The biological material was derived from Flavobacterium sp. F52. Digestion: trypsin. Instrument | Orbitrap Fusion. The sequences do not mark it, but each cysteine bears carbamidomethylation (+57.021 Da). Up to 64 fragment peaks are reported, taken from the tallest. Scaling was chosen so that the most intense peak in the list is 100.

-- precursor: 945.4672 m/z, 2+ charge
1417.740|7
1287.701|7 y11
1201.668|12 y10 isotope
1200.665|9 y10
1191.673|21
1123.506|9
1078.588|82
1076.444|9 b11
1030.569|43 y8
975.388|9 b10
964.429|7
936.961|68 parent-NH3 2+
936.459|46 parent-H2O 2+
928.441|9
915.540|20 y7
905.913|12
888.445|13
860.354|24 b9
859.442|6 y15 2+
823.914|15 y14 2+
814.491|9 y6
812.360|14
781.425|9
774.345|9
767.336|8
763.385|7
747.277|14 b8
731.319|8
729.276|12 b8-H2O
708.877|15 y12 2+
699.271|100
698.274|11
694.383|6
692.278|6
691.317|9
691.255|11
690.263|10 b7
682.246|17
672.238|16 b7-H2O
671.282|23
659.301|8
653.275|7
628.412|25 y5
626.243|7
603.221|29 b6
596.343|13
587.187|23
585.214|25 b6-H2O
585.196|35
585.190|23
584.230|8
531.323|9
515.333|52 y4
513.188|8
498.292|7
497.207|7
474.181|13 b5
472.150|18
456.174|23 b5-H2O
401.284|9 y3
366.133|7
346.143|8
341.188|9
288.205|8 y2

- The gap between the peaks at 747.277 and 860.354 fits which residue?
  Delta = 113.077; match: leucine or isoleucine (L/I) (residue mass 113.084).

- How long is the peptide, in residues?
  It has 17 residues.

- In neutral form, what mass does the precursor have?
  Take the m/z, subtract 1.00728, multiply what remains by 2, and you get 1888.920 Da.

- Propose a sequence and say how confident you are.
  N[+0.9840]GATEESGLDTWLNLLR
Chance of being right: 0.99
Not ruled out: n/a

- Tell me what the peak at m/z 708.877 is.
  mz=708.877; ion=y12 2+; description=the last 12 residues (ESGLDTWLNLLR), charge 2+

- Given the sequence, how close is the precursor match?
  Calc. m/z 945.4656, error +1.7 ppm.

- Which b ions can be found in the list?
  b5, b6, b7, b8, b9, b10 and b11.